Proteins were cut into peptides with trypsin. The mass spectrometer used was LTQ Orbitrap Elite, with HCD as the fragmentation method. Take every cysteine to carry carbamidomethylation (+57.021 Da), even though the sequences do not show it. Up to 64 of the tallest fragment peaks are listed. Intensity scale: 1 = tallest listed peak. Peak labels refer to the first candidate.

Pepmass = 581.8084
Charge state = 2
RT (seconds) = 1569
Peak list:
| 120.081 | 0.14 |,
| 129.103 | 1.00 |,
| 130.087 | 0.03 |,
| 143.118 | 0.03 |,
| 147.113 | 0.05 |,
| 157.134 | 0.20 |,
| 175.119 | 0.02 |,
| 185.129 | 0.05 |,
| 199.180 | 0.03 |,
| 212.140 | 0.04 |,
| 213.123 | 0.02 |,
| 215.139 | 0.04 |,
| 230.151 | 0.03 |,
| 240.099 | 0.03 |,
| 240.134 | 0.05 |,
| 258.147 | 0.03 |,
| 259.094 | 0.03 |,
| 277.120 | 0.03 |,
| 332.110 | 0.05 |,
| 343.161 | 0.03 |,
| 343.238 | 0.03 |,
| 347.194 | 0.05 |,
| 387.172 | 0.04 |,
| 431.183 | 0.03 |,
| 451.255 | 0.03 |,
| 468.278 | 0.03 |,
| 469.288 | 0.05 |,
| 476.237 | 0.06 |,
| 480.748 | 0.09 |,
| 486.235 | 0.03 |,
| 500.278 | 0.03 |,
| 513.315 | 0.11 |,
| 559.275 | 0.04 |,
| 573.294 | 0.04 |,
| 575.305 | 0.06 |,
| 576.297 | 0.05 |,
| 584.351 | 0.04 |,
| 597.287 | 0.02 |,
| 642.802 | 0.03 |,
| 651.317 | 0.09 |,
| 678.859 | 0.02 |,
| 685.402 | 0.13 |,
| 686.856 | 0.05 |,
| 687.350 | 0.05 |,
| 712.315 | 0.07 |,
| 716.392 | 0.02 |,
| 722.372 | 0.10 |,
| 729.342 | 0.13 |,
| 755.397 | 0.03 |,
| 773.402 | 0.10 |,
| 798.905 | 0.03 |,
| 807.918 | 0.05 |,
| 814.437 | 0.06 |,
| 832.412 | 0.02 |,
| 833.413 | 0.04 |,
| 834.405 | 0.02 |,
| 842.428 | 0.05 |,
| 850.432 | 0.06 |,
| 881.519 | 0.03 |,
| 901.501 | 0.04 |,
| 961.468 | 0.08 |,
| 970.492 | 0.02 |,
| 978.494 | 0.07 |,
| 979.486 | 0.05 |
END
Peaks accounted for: y1 +K 147.113, y3 +AE 347.194, y4 +E 476.237, y5 +V 575.305, y6 +F 722.372, y7 +Q 850.432, y8 +Q 978.494, b2 +AI 185.129, y1-H2O 129.103, y1-NH3 130.087, y2-H2O 258.147, y7-NH3 833.413, y8-NH3 961.468, y8-H2O 2+ 480.748, a2 157.134, parent-NH3 2+ 573.294, F immonium 120.081
Shortlist:
- AIQQFVEAEK | almost certain, 99%
Elemental formula: C52H83N13O17
Precursor mass error: -0.6 ppm
Intensity explained: 51%
Bonds covered: 7 of 9